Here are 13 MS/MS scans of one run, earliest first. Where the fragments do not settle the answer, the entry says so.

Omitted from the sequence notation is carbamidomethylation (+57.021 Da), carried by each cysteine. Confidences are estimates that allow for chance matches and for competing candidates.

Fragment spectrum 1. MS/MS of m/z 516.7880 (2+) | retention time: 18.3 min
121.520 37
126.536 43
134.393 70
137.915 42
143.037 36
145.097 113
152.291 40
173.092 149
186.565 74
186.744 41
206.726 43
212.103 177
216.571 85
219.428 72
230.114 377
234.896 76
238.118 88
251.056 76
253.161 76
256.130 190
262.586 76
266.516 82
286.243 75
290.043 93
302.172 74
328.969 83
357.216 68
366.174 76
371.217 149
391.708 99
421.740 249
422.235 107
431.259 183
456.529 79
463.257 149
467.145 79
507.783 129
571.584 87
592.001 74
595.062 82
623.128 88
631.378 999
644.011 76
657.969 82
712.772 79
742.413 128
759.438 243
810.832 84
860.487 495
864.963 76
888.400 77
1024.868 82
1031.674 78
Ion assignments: 431.259 y4, 631.378 y6, 759.438 y7, 860.487 y8, 173.092 b2, 357.216 y3-NH3, 742.413 y7-NH3, 371.217 y7-H2O 2+, 421.740 y8-H2O 2+, 422.235 y8-NH3 2+, 256.130 b3-H2O, 145.097 a2, 507.783 precursor-H2O 2+, 212.103 int. TQ-H2O, 230.114 int. TQ
Shortlist:
1) ATTQISGQVK, probability 0.80
2) another sequence or form, probability 0.20

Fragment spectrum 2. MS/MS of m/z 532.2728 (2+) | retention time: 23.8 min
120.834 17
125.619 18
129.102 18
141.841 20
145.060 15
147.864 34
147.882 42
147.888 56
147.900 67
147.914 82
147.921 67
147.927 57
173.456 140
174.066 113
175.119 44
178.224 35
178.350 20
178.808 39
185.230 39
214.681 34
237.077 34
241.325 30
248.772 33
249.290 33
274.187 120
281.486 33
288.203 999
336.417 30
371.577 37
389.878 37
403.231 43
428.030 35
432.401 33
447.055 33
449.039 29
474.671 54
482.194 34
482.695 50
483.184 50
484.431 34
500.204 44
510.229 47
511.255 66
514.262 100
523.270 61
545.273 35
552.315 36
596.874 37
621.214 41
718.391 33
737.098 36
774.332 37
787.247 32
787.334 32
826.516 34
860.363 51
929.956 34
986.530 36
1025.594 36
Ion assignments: nothing assigned
Shortlist: unidentified

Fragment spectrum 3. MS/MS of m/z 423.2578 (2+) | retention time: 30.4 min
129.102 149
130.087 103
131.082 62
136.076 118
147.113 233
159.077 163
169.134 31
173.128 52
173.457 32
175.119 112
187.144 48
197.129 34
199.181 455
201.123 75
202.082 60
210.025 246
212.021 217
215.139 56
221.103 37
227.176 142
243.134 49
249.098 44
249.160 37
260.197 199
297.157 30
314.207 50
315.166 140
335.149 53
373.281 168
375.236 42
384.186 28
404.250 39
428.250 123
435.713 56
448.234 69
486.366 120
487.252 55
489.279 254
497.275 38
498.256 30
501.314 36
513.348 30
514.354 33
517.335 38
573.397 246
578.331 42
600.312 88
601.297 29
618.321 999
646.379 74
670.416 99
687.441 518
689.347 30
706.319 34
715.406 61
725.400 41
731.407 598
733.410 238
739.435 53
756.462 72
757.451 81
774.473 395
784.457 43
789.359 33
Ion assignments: 147.113 y1, 260.197 y2, 373.281 y3, 486.366 y4, 573.397 y5, 687.441 y6, 774.473 y7, 159.077 b2, 129.102 y1-H2O, 130.087 y1-NH3, 670.416 y6-NH3, 756.462 y7-H2O, 757.451 y7-NH3, 131.082 a2, 297.157 int. NSI-H2O, 314.207 int. SIL, 315.166 int. NSI, 428.250 int. NSIL
Shortlist:
1) ASNSILIK, probability 0.99
Mods: none; Error: -0.9 ppm; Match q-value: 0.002; Protein: Enolase (eno, Q3ZX11); Position in protein: 331-338; Taxon: Dehalococcoides mccartyi; Residues the ladder does not order: none

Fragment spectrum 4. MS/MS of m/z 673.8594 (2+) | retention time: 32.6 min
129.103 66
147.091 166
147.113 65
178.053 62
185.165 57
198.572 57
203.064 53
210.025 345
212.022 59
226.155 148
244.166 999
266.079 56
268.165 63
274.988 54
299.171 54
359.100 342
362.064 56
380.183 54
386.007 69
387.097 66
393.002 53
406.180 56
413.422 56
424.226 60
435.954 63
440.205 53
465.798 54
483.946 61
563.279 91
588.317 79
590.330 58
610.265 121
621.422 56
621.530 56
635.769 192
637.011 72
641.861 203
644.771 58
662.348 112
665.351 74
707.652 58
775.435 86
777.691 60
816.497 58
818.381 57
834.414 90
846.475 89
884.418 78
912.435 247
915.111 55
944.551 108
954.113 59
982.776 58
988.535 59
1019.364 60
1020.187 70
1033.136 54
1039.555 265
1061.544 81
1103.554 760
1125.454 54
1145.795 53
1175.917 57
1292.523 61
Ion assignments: 147.113 y1, 244.166 y2, 834.414 y7, 1061.544 y10, 988.535 b10, 1103.554 b11, 129.103 y1-H2O, 226.155 y2-H2O, 268.165 b3-H2O, 1039.555 b11-CH4SO, 641.861 precursor-CH4SO 2+, 665.351 precursor-NH3 2+
Shortlist:
1) ATLGGLTAM(ox)RDPK, probability 0.75
2) another sequence or form, probability 0.25
Another precursor seems to contribute: LGQTTAIVGGTGSGK (2+), giving 299.171 b3, 563.279 y7, 662.348 y8, 775.435 y9, 846.475 y10

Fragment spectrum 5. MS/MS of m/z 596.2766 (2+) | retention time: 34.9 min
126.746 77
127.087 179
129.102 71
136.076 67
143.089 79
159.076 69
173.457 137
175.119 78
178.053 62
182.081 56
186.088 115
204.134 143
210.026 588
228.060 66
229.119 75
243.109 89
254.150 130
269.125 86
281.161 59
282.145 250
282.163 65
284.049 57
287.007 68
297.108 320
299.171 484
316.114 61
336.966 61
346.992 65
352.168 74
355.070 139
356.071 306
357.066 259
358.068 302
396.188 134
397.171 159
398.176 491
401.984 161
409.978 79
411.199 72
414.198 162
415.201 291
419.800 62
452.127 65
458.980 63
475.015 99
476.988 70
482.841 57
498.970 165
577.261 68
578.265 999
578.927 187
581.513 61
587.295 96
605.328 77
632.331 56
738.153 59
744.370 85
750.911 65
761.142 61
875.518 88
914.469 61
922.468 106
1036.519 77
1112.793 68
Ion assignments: nothing assigned
Shortlist: no peptide assigned

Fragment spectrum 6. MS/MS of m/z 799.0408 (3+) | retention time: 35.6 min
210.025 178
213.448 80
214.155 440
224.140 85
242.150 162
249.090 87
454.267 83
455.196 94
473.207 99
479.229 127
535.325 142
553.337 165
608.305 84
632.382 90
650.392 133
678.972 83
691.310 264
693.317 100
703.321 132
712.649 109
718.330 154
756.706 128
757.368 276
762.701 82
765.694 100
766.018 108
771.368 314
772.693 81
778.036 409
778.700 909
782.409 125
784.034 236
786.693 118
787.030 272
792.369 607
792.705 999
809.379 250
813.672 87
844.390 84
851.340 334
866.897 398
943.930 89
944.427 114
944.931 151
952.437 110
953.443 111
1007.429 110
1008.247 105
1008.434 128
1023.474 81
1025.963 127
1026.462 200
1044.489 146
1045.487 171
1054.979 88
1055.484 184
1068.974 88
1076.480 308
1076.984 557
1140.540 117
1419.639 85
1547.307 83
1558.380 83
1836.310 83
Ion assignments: nothing assigned
Shortlist: unassigned

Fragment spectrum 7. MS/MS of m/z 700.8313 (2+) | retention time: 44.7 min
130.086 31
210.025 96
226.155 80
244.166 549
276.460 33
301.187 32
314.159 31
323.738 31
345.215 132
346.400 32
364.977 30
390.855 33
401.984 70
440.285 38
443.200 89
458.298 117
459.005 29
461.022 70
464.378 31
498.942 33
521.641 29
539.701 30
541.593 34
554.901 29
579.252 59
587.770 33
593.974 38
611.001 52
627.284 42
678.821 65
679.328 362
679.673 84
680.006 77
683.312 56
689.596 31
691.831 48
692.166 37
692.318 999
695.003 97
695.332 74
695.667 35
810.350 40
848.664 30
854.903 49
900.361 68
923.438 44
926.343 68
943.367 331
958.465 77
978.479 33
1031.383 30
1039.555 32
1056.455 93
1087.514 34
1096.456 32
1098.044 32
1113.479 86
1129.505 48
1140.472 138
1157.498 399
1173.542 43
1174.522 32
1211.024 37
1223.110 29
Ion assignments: nothing assigned
Shortlist: unassigned

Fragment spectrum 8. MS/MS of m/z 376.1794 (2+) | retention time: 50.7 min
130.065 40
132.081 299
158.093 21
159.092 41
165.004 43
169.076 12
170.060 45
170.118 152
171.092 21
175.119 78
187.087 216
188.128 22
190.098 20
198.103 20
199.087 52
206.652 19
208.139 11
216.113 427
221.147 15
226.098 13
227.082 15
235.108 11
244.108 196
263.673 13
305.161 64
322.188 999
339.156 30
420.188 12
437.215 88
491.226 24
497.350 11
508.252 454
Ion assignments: nothing assigned
Shortlist: no peptide assigned

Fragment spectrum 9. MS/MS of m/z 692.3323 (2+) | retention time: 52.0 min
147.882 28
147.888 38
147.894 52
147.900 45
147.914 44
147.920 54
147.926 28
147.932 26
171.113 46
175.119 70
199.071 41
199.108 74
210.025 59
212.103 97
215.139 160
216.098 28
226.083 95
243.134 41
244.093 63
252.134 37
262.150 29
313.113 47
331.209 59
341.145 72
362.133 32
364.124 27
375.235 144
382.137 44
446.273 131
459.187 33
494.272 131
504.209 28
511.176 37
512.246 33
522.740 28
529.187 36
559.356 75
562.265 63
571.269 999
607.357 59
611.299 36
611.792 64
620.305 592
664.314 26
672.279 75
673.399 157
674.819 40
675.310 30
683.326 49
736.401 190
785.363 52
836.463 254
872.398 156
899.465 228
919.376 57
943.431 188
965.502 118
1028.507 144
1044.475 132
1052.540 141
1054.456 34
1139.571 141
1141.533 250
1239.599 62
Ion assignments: 175.119 y1, 262.150 y2, 512.246 y4, 672.279 y5, 785.363 y6, 872.398 y7, 943.431 y8, 1044.475 y9, 522.740 y9 2+, 1141.533 y10, 571.269 y10 2+, 243.134 b2, 562.265 y10-H2O 2+, 215.139 a2, 683.326 precursor-H2O 2+
Shortlist:
1) EIPTASLCSYSR, probability 0.99
Mods: only the fixed ones; Error: +0.0 ppm; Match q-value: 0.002; Protein: Homocysteine biosynthesis enzyme sulfur-incorporation domain-containing protein (cbdbA872, A0A916KMF6); Position in protein: 346-357; Taxon: Dehalococcoides mccartyi; Residues the ladder does not order: E1-I2, S9-Y10
Another precursor seems to contribute: ENSSEYNLASLR (2+), giving 244.093 b2, 375.235 y3, 446.273 y4, 559.356 y5, 673.399 y6, 836.463 y7, 965.502 y8, 1052.540 y9, 1139.571 y10

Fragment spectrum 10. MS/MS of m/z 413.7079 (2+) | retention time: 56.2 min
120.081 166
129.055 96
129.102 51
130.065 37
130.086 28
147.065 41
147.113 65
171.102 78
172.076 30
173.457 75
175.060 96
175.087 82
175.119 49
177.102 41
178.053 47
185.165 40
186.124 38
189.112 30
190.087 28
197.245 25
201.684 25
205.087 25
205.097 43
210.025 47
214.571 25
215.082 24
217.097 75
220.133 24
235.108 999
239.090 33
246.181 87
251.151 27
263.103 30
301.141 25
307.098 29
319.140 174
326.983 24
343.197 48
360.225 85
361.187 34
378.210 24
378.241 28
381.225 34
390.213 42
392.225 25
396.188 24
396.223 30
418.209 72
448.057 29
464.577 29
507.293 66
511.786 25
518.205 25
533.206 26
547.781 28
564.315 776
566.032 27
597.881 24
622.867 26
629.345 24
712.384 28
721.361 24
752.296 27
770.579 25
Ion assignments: 147.113 y1, 246.181 y2, 360.225 y3, 507.293 y4, 564.315 y5, 263.103 b2, 129.102 y1-H2O, 130.086 y1-NH3, 343.197 y3-NH3, 235.108 a2, 177.102 int. FG-CO, 205.097 int. FG, 319.140 int. GFN, 361.187 int. FNV, 418.209 int. GFNV, 120.081 F immonium
Shortlist:
1) DFGFNVK, probability 0.90
Mods: none; Error: -1.0 ppm; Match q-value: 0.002; Protein: Acetyl-CoA synthetase (cbdbA1077, A0A916KMQ7); Position in protein: 872-878; Taxon: Dehalococcoides mccartyi; Residues the ladder does not order: D1-F2

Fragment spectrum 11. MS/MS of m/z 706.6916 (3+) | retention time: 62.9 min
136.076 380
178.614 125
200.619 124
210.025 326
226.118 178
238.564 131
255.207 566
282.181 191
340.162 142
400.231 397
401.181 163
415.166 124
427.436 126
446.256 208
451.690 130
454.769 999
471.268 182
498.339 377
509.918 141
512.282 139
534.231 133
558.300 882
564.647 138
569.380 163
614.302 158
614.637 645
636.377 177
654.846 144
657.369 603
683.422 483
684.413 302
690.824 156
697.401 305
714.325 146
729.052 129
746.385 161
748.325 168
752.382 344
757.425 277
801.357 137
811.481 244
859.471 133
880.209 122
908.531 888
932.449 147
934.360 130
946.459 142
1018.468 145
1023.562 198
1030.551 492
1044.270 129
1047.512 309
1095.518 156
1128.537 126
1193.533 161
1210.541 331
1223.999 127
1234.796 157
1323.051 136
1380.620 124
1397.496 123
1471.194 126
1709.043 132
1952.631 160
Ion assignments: 498.339 y4, 569.380 y5, 683.422 y6, 811.481 y7, 908.531 y8, 454.769 y8 2+, 1023.562 y9, 512.282 y9 2+, 932.449 b9, 1095.518 b10, 1210.541 b11, 446.256 y8-NH3 2+, 415.166 b4-H2O, 714.325 b7-H2O, 801.357 b8-H2O, 401.181 b8-H2O 2+, 282.181 int. APL, 340.162 int. PQN, 136.076 Y immonium
Shortlist:
1) EGVM(ox)KGNSLYDPQNAPLIR, probability 0.90
Mods: oxidation on M4; Error: -2.2 ppm; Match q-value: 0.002; Protein: Protein translocase subunit SecA (secA, Q3ZZG5); Position in protein: 353-371; Taxon: Dehalococcoides mccartyi; Residues the ladder does not order: E1-L9, P16-R19

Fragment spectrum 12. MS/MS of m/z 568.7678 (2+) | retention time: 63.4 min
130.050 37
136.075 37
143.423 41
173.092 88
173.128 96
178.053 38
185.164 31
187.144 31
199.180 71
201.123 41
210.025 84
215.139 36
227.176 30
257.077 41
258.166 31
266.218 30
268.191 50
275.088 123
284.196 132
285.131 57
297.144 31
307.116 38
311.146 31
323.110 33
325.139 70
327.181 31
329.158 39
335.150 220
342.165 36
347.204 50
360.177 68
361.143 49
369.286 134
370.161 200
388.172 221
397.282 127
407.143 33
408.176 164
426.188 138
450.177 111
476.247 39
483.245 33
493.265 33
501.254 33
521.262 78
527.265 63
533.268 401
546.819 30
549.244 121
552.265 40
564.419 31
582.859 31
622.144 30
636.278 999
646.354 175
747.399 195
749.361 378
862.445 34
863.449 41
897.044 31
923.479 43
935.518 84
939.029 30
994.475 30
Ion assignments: nothing assigned
Shortlist: no confident match

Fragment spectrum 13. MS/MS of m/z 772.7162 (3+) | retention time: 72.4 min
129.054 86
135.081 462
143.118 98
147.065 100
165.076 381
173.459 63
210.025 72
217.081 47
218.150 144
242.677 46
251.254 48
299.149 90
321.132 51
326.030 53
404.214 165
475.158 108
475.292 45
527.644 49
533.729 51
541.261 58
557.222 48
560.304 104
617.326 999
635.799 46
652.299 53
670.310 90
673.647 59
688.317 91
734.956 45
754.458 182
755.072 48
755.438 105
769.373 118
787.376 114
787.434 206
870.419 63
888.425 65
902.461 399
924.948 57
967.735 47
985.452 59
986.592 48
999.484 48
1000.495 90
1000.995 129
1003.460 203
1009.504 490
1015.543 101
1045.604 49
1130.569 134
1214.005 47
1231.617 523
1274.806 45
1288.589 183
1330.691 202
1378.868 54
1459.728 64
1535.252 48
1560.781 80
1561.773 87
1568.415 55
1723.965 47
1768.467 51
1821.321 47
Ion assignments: nothing assigned
Shortlist: no peptide assigned

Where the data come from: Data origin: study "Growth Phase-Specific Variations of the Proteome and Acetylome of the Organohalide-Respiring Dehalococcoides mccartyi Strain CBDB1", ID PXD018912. Sample origin: Dehalococcoides mccartyi CBDB1. Digested with trypsin.